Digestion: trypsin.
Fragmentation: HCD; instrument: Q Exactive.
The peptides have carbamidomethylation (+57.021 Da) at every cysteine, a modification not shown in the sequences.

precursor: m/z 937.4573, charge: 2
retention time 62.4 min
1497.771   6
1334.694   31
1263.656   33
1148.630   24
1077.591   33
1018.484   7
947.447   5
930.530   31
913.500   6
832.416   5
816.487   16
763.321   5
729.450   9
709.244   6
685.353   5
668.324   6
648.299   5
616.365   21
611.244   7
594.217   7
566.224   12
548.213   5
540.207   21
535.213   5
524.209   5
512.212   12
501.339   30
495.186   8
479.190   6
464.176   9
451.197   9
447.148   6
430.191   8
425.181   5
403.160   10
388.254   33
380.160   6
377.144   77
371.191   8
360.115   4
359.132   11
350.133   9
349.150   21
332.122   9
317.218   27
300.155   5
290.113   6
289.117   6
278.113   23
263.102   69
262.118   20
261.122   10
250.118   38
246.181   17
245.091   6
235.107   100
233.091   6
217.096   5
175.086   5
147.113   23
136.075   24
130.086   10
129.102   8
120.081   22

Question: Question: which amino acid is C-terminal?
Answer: The residue is lysine (K).

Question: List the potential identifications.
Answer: {"DFNYADAFNSLDLAAVK": "firm"}

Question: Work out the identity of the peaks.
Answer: 120.081 -> immonium F, 129.102 -> y1-H2O, 130.086 -> y1-NH3, 136.075 -> immonium Y, 147.113 -> y1, 235.107 -> a2, 245.091 -> b2-H2O, 246.181 -> y2, 250.118 -> NY-CO internal, 262.118 -> FN internal, 263.102 -> b2, 278.113 -> NY internal, 300.155 -> DLA internal, 317.218 -> y3, 349.150 -> a3, 350.133 -> YAD internal, 359.132 -> b3-H2O, 360.115 -> b3-NH3, 371.191 -> DLAA internal, 377.144 -> b3, 388.254 -> y4, 425.181 -> FNY internal, 430.191 -> NSLD internal, 464.176 -> NYAD internal, 501.339 -> y5, 512.212 -> a4, 540.207 -> b4, 594.217 -> b5-NH3, 611.244 -> b5, 616.365 -> y6, 709.244 -> b6-NH3, 729.450 -> y7, 816.487 -> y8, 913.500 -> y9-NH3, 930.530 -> y9, 1077.591 -> y10, 1148.630 -> y11, 1263.656 -> y12, 1334.694 -> y13